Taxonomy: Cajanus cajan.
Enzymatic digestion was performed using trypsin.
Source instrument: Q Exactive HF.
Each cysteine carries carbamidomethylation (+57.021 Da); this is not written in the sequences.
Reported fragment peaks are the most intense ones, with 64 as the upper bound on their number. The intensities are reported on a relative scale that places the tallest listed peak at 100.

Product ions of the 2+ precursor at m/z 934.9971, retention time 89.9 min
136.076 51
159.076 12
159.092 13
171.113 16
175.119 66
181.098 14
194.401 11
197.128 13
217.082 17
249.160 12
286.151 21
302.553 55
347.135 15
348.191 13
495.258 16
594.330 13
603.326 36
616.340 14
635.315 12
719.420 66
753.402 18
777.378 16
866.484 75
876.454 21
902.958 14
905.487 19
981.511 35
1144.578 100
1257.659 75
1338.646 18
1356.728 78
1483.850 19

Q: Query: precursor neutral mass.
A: The expression (m/z − 1.00728) × 2 evaluates to 1867.980 Da.

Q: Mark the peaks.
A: immonium Y (136.076), y1 (175.119), y2-H2O (286.151), b6-H2O (495.258), b7-H2O (594.330), y5 (616.340), y6 (753.402), y7 (866.484), y8 (981.511), y9 (1144.578), y10 (1257.659), y11 (1356.728)

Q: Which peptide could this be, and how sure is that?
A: GGPTSLVIYDIHALQER [0.99]